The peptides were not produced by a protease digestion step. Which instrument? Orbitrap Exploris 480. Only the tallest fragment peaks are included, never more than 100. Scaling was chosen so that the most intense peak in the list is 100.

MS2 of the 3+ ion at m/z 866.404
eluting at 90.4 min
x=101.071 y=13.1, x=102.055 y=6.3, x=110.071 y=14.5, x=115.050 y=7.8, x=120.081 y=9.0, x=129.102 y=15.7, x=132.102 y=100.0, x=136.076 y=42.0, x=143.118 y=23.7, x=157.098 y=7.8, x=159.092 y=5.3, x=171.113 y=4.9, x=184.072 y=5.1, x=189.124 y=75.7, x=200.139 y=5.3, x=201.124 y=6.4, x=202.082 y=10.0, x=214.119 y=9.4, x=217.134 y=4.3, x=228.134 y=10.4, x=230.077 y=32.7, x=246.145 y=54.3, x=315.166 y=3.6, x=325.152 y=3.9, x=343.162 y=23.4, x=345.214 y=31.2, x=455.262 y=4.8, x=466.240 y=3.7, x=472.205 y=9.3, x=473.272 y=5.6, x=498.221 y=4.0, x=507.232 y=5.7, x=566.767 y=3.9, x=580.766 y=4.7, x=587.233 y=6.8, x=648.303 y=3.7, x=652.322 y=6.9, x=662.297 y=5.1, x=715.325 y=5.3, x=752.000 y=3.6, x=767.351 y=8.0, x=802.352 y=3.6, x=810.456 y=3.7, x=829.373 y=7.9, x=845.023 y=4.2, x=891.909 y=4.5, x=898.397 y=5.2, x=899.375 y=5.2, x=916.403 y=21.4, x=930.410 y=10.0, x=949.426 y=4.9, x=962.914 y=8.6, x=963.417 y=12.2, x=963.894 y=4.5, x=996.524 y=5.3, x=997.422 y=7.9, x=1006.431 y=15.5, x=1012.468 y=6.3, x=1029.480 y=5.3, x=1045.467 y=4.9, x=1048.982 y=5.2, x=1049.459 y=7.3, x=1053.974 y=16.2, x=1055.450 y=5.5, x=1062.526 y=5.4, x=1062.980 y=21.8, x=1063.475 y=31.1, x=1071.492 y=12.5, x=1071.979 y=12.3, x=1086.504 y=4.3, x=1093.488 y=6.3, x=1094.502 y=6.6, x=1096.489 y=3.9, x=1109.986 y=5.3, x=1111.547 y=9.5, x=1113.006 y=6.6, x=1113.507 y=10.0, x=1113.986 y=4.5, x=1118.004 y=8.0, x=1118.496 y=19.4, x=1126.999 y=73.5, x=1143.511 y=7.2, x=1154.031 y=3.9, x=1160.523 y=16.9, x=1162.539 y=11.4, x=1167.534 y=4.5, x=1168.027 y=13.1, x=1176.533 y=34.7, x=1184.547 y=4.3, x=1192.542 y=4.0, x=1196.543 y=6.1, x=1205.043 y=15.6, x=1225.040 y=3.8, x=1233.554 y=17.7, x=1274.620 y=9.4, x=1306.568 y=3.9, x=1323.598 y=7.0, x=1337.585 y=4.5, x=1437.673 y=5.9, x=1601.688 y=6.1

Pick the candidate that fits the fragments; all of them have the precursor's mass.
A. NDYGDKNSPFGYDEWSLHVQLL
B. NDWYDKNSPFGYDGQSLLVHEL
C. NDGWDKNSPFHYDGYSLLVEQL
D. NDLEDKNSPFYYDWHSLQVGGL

D; NDLEDKNSPFYYDWHSLQVGGL. Series b and y, matched ions: 4 for A, 5 for B, 5 for C and 28 for D.

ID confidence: firm
Marked peaks: 132.102 (y(1)), 189.124 (y(2)), 1126.999 (b(18)++), 246.145 (y(3)), 136.076 (imm(Y)), 1176.533 (b(19)++), 230.077 (b(2)), 345.214 (y(4)), 343.162 (b(3)), 916.403 (b(8)), 1118.496 (b(18)-NH3++), 1233.554 (b(21)++), 1160.523 (b(10)), 1053.974 (b(17)-H2O++), 129.102 (internal-VG-CO), 1205.043 (b(20)++), 1006.431 (b(16)++), 110.071 (imm(H)), 101.071 (imm(Q)), 1168.027 (b(19)-NH3++), 963.417 (b(15)++ 13C), 228.134 (y(3)-H2O), 202.082 (a(2)), 1111.547 (y(10)), 214.119 (internal-VGG), 1274.620 (y(11)), 472.205 (b(4)), 120.081 (imm(F)), 962.914 (b(15)++), 1118.004 (b(18)-H2O++), 997.422 (b(16)-H2O++), 829.373 (b(7)), 115.050 (internal-GG), 157.098 (internal-VG), 1323.598 (b(11)), 587.233 (b(5)), 201.124 (internal-SL), 102.055 (imm(E)), 1601.688 (b(13)), 1437.673 (y(12)), 507.232 (b(9)++), 473.272 (y(5)), 159.092 (imm(W)), 996.524 (y(9)), 715.325 (b(6)), 898.397 (b(8)-H2O), 899.375 (b(8)-NH3), 662.297 (b(11)++), 171.113 (y(2)-H2O), 580.766 (b(10)++), 1167.534 (b(19)-H2O++), 498.221 (b(9)-H2O++), 1306.568 (b(11)-NH3), 325.152 (b(3)-H2O), 1225.040 (b(21)-NH3++), 466.240 (internal-HSLQ), 315.166 (a(3))